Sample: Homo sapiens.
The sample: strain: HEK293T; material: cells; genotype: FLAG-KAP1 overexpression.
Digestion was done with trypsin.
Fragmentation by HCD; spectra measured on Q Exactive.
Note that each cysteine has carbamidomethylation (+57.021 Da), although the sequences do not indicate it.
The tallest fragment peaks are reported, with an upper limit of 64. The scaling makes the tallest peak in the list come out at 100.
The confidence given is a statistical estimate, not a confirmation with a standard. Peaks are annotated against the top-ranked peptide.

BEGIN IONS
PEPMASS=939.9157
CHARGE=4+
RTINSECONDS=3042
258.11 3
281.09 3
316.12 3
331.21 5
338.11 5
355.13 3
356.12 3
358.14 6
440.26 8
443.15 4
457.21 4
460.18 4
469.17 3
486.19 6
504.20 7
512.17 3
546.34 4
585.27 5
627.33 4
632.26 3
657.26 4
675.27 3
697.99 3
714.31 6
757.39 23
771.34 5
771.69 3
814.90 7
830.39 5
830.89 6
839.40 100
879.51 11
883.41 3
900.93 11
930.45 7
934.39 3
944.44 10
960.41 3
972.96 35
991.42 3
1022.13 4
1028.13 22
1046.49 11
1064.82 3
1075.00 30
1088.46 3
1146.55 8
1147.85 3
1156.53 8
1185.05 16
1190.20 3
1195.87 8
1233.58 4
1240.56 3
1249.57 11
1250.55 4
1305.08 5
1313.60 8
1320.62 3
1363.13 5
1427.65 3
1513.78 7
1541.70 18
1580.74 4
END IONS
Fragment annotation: 546.34 (y5), 879.51 (y8 +PHV), 440.26 (y8^2), 627.33 (y12^2), 1513.78 (y14 +PY), 757.39 (y14^2), 814.90 (y15^2 +D), 900.93 (y17^2 +GD), 944.44 (y18^2 +S), 972.96 (y19^2 +G), 1046.49 (y20^2 +F), 697.99 (y20^3), 1075.00 (y21^2 +G), 1156.53 (y22^2 +Y), 1185.05 (y23^2 +G), 1249.57 (y24^2 +E), 1313.60 (y25^2 +Q), 1363.13 (y26^2 +V), 1427.65 (y27^2 +E), 1541.70 (y29^2 +PM), 1028.13 (y29^3), 1147.85 (y33^3), 1195.87 (y35^3 +GS), 316.12 (b3 +[+43.0058]-QGS), 460.18 (b5 +GS), 675.27 (b7 +SQ), 1240.56 (y24-18^2), 1305.08 (y25-17^2), 355.13 (b4-18), 356.12 (b4-17), 443.15 (b5-17), 657.26 (b7-18), 258.11 (int. QE), 358.14 (int. PME), 457.21 (int. PMEV), 585.27 (int. PMEVQ), 714.31 (int. PMEVQE)
Suggested sequence: [+43.0058]-QGSGSSQPMEVQEGYGFGSGDDPYSSAEPHVSGVKR, probability 75%